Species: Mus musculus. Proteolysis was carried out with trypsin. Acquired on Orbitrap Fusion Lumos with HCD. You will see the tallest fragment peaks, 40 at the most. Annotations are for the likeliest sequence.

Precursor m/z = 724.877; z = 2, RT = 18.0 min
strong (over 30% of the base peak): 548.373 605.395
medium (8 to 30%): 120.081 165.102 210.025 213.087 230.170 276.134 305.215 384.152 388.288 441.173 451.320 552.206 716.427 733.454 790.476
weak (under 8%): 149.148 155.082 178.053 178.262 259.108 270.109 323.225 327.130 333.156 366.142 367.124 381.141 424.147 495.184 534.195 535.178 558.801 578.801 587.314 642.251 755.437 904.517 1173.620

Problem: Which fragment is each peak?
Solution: Imm-F = 120.081, int GP = 155.082, int PD = 213.087, b2-NH3 = 259.108, int GPD = 270.109, b2 = 276.134, intact tag = 305.215, int PDN = 327.130, b3 = 333.156, int GPDN = 384.152, y1 = 451.320, y2 = 548.373, y8 2+ = 558.801, y9-NH3 2+ = 578.801, y9 2+ = 587.314, y3 = 605.395, b6-NH3 = 642.251, y4-NH3 = 716.427, y4 = 733.454, y5 = 790.476, y6 = 904.517, y9 = 1173.620

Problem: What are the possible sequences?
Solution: FQGPDNGQGPK(+304.21)
Estimated confidence: 99%

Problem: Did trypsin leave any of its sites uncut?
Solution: None present.